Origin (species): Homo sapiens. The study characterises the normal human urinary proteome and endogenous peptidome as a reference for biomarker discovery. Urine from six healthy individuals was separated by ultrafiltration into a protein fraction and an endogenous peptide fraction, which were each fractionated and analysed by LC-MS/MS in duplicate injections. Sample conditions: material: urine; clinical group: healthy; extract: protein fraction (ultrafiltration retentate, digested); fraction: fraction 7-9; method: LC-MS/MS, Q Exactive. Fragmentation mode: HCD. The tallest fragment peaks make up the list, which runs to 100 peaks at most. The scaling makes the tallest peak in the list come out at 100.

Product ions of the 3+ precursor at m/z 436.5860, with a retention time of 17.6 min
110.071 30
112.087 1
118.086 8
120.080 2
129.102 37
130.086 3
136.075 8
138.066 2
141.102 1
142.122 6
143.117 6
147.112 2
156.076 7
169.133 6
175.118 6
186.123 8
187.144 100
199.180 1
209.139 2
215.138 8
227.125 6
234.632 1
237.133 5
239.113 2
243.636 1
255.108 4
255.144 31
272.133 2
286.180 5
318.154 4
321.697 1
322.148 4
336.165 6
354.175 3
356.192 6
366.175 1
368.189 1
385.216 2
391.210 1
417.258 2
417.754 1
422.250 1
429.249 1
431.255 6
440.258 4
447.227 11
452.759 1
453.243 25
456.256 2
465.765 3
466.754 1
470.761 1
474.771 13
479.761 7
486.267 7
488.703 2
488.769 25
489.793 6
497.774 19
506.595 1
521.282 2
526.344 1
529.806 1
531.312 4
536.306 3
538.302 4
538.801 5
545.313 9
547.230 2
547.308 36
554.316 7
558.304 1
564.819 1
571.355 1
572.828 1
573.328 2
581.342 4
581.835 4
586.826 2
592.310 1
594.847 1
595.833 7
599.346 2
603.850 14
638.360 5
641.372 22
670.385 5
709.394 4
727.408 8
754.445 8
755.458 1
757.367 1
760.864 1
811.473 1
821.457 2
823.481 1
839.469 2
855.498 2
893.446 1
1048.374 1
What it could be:
- TIDRLAGKPTHV 0.99
PTMs: none
Formula: C57H98N18O17
Share of listed intensity explained: 55%
Cleavages seen: 11 of 11
Order taken from the database: none
Assignments: 187.144 [a2] | 547.308 [y10^2] | 255.144 [y2] | 110.071 [imm. H] | 453.243 [y4] | 603.850 [y11^2] | 186.123 [internal-GK] | 727.408 [b7] | 215.138 [b2] | 118.086 [y1] | 486.267 [b4] | 595.833 [b11^2] | 489.793 [y9^2] | 356.192 [y3] | 336.165 [internal-PTH] | 227.125 [y4^2] | 638.360 [y6] | 670.385 [b6] | 237.133 [y2-H2O] | 538.801 [y10-NH3^2] | 709.394 [y7] | 538.302 [y10-H2O^2] | 318.154 [internal-PTH-H2O] | 581.342 [y5] | 456.256 [internal-DRLA] | 239.113 [internal-TH] | 599.346 [b5] | 586.826 [b11-H2O^2] | 272.133 [internal-DR] | 385.216 [internal-IDR] | 855.498 [b8] | 571.355 [a5] | 594.847 [y11-H2O^2] | 112.087 [imm. R-NH3] | 234.632 [b4-H2O^2] | 243.636 [b4^2]